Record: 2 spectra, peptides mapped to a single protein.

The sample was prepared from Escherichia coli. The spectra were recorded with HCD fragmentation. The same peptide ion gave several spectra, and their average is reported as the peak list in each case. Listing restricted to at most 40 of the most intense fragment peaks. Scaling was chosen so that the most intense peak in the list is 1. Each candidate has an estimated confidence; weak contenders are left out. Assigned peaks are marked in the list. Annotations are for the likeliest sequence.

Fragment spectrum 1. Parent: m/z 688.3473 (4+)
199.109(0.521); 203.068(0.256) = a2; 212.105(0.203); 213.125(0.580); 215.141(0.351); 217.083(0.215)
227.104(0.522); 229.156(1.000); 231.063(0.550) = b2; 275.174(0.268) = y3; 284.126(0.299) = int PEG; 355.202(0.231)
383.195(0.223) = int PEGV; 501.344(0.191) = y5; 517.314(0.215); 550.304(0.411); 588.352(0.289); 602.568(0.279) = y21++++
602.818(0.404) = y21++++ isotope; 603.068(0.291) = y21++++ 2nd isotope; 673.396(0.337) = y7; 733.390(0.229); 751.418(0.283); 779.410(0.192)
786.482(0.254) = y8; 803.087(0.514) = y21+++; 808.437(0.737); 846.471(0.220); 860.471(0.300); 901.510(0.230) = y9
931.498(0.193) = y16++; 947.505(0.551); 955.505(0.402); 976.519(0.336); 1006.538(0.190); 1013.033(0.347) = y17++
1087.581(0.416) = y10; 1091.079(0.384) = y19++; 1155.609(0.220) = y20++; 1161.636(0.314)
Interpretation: DDLPEGVYNEQFKKWDLGDILGAK
Confidence in the match: almost certain

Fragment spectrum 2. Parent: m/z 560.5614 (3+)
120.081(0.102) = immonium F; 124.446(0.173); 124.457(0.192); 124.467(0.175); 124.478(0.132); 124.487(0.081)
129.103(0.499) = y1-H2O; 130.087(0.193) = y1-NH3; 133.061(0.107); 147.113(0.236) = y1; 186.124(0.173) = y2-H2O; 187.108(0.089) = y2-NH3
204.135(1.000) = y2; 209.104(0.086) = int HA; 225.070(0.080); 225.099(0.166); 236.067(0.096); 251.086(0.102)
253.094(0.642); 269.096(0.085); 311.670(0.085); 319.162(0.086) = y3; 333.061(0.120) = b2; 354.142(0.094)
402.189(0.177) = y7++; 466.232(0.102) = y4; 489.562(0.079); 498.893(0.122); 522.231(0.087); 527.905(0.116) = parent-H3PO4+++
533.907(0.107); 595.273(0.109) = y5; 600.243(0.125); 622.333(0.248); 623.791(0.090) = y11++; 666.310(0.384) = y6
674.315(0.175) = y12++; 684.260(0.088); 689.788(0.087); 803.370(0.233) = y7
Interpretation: DH(ph)TSDQLHAEFDGK
Confidence in the match: almost certain

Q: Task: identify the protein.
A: Lysine--tRNA ligase (lysS, P0A8N3).

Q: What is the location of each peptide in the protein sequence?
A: DHTSDQLHAEFDGK (43-56), DDLPEGVYNEQFKKWDLGDILGAK (102-125).

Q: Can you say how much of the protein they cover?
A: The covered part amounts to 38 of 505 residues (8%).